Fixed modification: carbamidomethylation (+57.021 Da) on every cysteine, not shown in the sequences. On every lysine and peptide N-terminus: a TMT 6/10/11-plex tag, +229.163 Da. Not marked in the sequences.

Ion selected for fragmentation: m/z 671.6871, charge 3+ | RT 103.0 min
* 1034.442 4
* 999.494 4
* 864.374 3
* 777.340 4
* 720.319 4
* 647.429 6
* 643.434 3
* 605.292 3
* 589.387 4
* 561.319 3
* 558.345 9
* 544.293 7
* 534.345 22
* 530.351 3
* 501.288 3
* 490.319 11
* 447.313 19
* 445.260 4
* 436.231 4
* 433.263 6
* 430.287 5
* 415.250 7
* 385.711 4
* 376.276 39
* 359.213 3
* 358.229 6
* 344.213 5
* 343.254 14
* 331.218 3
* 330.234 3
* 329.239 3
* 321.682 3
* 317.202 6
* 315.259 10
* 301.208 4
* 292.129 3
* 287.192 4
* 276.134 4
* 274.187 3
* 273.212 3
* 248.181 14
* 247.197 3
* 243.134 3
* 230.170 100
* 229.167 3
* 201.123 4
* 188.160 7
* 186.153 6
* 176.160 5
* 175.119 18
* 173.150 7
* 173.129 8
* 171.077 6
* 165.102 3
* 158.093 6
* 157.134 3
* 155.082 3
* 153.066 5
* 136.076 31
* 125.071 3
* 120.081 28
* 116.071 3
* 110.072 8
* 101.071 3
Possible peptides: {"GGTCDGSTSIEAISAK picked at isotope +1": 0.90, "GAGEQYQFQADVNK": 0.05}
Different peptides fit this precursor.
Mods: only the fixed ones | Elemental formula: C77[13C]8H144N20[15N]2O31S | Calculated mass: 2011.0298 Da | Intensity explained: 43% | Cleavages seen: 11 of 15 | Residues the ladder does not order: T8-A12
Ion assignments for the first candidate:
ion	m/z
intact tag	230.170
y1	376.276
y3	534.345
y2	447.313
y6-H2O++	415.250
y4	647.429
y2-NH3	430.287
b2	344.213
b3	445.260
b6	777.340
b1	287.192
b9-H2O	1034.442
b5	720.319
b4	605.292
b7	864.374

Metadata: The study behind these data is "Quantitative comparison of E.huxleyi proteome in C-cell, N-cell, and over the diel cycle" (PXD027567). The sample under study is from Emiliania huxleyi. Proteins were digested with trypsin. The fragmentation method was HCD, and the measurements were made on Q Exactive HF.